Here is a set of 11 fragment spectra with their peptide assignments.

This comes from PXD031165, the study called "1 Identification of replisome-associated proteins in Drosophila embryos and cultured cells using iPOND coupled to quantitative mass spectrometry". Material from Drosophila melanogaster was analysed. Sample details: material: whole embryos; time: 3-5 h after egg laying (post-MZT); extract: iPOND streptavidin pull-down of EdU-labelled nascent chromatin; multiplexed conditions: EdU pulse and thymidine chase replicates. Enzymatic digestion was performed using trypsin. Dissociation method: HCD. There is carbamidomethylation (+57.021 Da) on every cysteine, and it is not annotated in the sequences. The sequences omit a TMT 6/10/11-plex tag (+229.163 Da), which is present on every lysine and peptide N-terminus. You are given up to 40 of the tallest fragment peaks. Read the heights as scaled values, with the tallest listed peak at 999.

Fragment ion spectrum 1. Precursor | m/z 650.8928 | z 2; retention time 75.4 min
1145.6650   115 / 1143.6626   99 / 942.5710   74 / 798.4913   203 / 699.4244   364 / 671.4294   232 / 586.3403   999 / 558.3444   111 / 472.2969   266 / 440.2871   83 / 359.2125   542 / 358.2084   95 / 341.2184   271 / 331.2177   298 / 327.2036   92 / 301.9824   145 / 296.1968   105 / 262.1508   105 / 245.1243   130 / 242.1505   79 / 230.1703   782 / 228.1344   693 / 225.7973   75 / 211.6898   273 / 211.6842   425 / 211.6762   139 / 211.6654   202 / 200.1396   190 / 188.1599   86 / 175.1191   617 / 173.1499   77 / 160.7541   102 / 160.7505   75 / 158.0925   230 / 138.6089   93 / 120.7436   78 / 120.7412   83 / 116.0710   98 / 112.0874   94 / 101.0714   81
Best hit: EINIVQLSR, high, 99%
Fragment ions: 586.3403 b3, 230.1703 intact tag, 228.1344 IN internal, 175.1191 y1, 359.2125 b1, 699.4244 b4, 331.2177 a1, 341.2184 INI internal, 472.2969 b2, 671.4294 a4, 158.0925 y1-17, 798.4913 b5, 200.1396 IN-28 internal, 245.1243 y2-17, 558.3444 a3, 262.1508 y2, 358.2084 y3-17, 112.0874 immonium R-17, 327.2036 NIV internal, 440.2871 INIV internal, 101.0714 immonium Q, 242.1505 QL internal, 942.5710 y8

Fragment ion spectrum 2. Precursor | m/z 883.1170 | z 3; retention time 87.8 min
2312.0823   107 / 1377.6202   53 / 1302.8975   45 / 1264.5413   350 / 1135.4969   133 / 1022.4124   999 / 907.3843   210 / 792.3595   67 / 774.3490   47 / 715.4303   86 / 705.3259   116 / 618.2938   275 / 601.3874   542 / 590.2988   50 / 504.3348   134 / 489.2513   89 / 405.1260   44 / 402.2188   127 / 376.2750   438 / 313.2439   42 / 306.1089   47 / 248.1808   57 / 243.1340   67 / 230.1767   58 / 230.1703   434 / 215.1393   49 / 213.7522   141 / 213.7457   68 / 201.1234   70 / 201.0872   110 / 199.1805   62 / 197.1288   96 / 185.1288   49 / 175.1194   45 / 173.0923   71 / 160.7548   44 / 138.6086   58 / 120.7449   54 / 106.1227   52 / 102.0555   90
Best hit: GDSESSDDIEIIAEELNPQK, high, 99%
Fragment ions: 1022.4124 b8, 601.3874 y3, 376.2750 y1, 230.1703 intact tag, 1264.5413 b10, 618.2938 b4, 907.3843 b7, 504.3348 y2, 1135.4969 b9, 402.2188 b2, 705.3259 b5, 201.0872 AE internal, 102.0555 immonium E, 489.2513 b3, 715.4303 y4, 173.0923 AE-28 internal, 792.3595 b6, 243.1340 IE internal, 1377.6202 b11, 590.2988 a4, 215.1393 IE-28 internal, 185.1288 IA internal, 774.3490 b6-18, 405.1260 SSDD internal

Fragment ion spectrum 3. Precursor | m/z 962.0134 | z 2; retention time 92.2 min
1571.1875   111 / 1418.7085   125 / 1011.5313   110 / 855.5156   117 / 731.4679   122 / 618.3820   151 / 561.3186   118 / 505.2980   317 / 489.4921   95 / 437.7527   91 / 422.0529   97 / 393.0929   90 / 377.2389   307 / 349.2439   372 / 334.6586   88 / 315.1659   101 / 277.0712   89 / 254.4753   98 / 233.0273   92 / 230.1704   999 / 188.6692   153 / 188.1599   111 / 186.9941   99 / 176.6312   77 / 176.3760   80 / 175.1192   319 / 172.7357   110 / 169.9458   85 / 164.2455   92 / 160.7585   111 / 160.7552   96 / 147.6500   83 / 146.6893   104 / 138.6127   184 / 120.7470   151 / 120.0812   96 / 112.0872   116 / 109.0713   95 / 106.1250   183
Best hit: FQILNSSVDELLCR, fairly high, 90%
Fragment ions: 230.1704 intact tag, 349.2439 a1, 175.1192 y1, 505.2980 b2, 377.2389 b1, 618.3820 b3, 731.4679 b4, 561.3186 y4, 112.0872 immonium R-17, 315.1659 LNS internal, 120.0812 immonium F

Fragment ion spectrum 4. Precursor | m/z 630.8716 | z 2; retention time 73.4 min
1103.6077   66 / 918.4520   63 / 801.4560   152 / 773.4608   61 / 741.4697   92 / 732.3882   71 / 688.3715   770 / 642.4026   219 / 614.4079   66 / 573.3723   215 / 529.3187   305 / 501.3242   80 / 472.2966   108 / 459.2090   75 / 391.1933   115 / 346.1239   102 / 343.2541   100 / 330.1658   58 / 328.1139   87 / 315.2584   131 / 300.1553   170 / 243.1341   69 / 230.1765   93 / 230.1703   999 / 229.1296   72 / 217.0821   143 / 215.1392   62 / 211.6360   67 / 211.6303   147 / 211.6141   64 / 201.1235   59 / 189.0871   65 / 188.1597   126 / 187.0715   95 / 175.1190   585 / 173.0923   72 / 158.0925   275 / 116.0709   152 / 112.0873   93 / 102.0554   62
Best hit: LETDIITAR, high, 99%
Fragment ions: 230.1703 intact tag, 688.3715 b4, 175.1190 y1, 158.0925 y1-17, 573.3723 y5, 801.4560 b5, 315.2584 a1, 472.2966 b2, 346.1239 ETD internal, 343.2541 b1, 112.0873 immonium R-17, 328.1139 ETD-18 internal, 459.2090 ETDI internal, 229.1296 y2-17, 102.0554 immonium E, 773.4608 a5, 330.1658 TDI internal

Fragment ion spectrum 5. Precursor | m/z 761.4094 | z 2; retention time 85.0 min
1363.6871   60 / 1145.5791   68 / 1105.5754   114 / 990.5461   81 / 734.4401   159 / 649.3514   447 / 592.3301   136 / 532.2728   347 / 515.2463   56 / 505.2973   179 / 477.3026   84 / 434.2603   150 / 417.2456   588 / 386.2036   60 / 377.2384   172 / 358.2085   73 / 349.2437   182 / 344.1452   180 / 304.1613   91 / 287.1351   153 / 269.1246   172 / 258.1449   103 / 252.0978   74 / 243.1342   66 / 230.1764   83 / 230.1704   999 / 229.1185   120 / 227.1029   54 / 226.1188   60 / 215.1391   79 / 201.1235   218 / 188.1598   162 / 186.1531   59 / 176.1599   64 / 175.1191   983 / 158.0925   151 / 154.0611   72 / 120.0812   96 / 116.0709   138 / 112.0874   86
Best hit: FGASGLLDDIER, high, 99%
Fragment ions: 230.1704 intact tag, 175.1191 y1, 417.2456 y3, 649.3514 b5, 532.2728 y4, 201.1235 LD-28 internal, 349.2437 a1, 344.1452 LDD internal, 505.2973 b3, 377.2384 b1, 287.1351 y2-17, 158.0925 y1-17, 434.2603 b2, 592.3301 b4, 229.1185 LD internal, 1105.5754 b9, 258.1449 SGL internal, 120.0812 immonium F, 304.1613 y2, 112.0874 immonium R-17, 477.3026 a3, 990.5461 b8, 215.1391 IE-28 internal, 1145.5791 y11, 243.1342 IE internal, 515.2463 y4-17

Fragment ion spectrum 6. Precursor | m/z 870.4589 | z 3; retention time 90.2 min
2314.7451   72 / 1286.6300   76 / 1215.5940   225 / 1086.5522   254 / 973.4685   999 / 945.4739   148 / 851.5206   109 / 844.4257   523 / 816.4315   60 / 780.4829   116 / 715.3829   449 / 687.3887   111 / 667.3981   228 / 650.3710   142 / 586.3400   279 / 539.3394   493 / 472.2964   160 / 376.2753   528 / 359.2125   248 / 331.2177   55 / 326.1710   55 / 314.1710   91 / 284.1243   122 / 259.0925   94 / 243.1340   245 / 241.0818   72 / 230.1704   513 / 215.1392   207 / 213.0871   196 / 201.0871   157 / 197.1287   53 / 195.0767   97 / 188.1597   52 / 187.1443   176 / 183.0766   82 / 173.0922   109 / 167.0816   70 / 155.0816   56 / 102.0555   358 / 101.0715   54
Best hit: ELNEEELEAETLEALQYK, high, 99%
Fragment ions: 973.4685 b6, 376.2753 y1, 844.4257 b5, 230.1704 intact tag, 539.3394 y2, 715.3829 b4, 102.0555 immonium E, 586.3400 b3, 1086.5522 b7, 359.2125 b1, 243.1340 EL internal, 667.3981 y3, 1215.5940 b8, 215.1392 TL internal, 187.1443 TL-28 internal, 472.2964 b2, 201.0871 EA internal, 945.4739 a6, 650.3710 y3-17, 780.4829 y4, 687.3887 a4, 173.0922 EA-28 internal, 851.5206 y5, 259.0925 EE internal, 314.1710 LEA internal, 183.0766 EA-18 internal, 1286.6300 b9, 241.0818 EE-18 internal, 816.4315 a5, 331.2177 a1, 101.0715 immonium Q, 197.1287 TL-18 internal

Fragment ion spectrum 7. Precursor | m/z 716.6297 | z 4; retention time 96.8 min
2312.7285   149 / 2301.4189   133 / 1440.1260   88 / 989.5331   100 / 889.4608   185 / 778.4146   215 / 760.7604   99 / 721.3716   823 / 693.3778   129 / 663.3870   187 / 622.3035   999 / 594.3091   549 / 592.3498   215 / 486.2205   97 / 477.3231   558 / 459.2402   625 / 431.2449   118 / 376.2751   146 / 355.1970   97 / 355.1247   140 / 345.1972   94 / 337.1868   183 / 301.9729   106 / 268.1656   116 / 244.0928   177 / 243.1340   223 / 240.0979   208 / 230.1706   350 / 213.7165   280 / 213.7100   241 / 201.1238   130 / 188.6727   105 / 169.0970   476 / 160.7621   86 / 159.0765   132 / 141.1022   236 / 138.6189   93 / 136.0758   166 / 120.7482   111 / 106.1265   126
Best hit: DNYVPAVSALEQDIIEVDADTK, fairly high, 90%
Fragment ions: 622.3035 b3, 721.3716 b4, 459.2402 b2, 477.3231 y2, 594.3091 a3, 169.0970 PA internal, 230.1706 intact tag, 141.1022 PA-28 internal, 243.1340 LE internal, 778.4146 y5, 592.3498 y3, 663.3870 y4, 889.4608 b6, 244.0928 QD internal, 136.0758 immonium Y, 376.2751 y1, 159.0765 SA internal, 693.3778 a4, 431.2449 a2, 268.1656 VPA internal, 355.1970 PAVS internal, 486.2205 LEQD internal, 345.1972 b1

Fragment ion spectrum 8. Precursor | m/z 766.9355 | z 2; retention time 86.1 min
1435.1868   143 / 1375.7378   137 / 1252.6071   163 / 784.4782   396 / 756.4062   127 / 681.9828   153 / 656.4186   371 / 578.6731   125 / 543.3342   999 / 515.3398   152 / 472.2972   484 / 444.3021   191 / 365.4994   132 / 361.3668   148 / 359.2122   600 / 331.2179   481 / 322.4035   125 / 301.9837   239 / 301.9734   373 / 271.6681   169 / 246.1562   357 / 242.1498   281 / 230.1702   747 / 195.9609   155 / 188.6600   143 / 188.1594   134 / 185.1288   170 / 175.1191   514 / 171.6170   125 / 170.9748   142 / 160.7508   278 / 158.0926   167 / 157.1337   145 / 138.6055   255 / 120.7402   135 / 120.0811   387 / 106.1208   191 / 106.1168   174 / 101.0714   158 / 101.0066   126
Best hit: ELAIQIFNEAR, high, 99%
Fragment ions: 543.3342 b3, 230.1702 intact tag, 359.2122 b1, 175.1191 y1, 472.2972 b2, 331.2179 a1, 784.4782 b5, 120.0811 immonium F, 656.4186 b4, 246.1562 y2, 242.1498 IQ internal, 444.3021 a2, 185.1288 LA internal, 158.0926 y1-17, 101.0714 immonium Q, 515.3398 a3, 157.1337 LA-28 internal

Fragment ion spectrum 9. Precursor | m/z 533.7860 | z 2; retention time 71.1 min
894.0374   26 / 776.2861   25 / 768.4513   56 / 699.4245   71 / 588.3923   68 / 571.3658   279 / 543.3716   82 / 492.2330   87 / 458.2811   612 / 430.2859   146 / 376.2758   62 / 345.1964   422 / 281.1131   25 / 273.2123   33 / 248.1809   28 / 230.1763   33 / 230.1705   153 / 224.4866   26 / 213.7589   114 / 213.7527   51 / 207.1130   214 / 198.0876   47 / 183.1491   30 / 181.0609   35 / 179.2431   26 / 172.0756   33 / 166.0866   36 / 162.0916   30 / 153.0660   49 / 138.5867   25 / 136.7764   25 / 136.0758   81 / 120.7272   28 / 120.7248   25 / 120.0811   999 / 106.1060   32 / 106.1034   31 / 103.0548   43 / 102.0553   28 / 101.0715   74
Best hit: DLLQSFD, fairly high, 95%
Fragment ions: 120.0811 immonium F, 458.2811 b2, 345.1964 b1, 571.3658 b3, 230.1705 intact tag, 430.2859 a2, 543.3716 a3, 101.0715 immonium Q, 699.4245 b4, 768.4513 b5-18, 281.1131 y2

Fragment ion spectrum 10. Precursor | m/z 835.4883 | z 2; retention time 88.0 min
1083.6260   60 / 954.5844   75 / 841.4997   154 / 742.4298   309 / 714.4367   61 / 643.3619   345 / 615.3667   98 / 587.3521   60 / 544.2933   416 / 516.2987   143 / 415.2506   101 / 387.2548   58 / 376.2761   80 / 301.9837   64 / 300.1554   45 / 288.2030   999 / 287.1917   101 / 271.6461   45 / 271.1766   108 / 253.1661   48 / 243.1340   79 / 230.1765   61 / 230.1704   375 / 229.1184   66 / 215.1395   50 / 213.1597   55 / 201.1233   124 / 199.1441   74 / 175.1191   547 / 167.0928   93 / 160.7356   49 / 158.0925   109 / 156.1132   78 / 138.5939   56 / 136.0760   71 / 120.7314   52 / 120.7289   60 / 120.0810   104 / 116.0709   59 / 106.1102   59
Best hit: GQEVVVLELADIR, high, 99%
Fragment ions: 288.2030 y2, 175.1191 y1, 544.2933 b3, 230.1704 intact tag, 643.3619 b4, 742.4298 b5, 841.4997 b6, 516.2987 a3, 201.1233 EV-28 internal, 158.0925 y1-17, 271.1766 y2-17, 287.1917 b1, 415.2506 b2, 615.3667 a4, 243.1340 LE internal, 954.5844 b7, 199.1441 VV internal, 229.1184 EV internal, 714.4367 a5, 587.3521 y5, 1083.6260 b8, 387.2548 a2, 213.1597 VL internal, 215.1395 LE-28 internal, 300.1554 LAD internal

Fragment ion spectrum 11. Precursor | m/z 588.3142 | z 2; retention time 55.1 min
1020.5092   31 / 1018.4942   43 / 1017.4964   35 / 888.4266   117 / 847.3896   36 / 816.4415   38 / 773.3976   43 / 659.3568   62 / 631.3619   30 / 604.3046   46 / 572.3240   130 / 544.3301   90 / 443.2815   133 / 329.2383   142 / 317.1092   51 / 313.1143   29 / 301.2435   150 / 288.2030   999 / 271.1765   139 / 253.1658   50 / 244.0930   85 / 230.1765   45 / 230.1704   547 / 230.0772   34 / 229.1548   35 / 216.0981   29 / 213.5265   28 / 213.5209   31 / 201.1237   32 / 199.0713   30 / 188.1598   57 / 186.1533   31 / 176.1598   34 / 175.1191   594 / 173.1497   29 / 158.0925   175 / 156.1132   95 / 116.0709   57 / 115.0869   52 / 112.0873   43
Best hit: VNESNDLR, high, 99%
Fragment ions: 288.2030 y2, 175.1191 y1, 230.1704 intact tag, 158.0925 y1-17, 301.2435 a1, 329.2383 b1, 271.1765 y2-17, 443.2815 b2, 572.3240 b3, 888.4266 b6, 544.3301 a3, 244.0930 NE internal, 659.3568 b4, 317.1092 SND internal, 604.3046 y5, 773.3976 b5, 112.0873 immonium R-17, 847.3896 y7, 230.0772 ND internal, 631.3619 a4, 216.0981 NE-28 internal